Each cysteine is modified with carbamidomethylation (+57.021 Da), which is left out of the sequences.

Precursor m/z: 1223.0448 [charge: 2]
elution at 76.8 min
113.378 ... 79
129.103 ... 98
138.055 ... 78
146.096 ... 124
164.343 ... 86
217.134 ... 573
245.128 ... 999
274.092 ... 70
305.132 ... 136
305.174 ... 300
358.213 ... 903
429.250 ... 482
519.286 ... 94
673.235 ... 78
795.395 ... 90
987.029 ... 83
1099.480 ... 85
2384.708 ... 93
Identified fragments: [(245.128, "b2"), (358.213, "b3"), (217.134, "a2"), (429.250, "b4"), (129.103, "y1-H2O"), (519.286, "y5"), (795.395, "y7")]
ID: (+26)-AFLAAGDADGDGM(ox)IGMDEFAAMVK (confidence 0.25); else (+26)-AFLAAGDADGDGMIGM(ox)DEFAAMVK (confidence 0.15); else anything else (confidence 0.60)
The peaks do not settle the modification site.

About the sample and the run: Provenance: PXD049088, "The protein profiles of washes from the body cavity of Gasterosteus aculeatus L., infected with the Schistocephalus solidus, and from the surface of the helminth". The study covers Gasterosteus aculeatus and Schistocephalus solidus. Body cavity and worm surface washes in PBS with protease inhibitors, lyophilised, concentrated on YM-10 filters, reduced/alkylated (TCEP, chloroacetamide), trypsin digested; C18 nanoLC 90 min gradient, Q Exactive HF-X positive mode DDA. Conditions of this sample: setting: wild-caught, freshwater lake. Digested with trypsin. Which instrument? Q Exactive HF-X.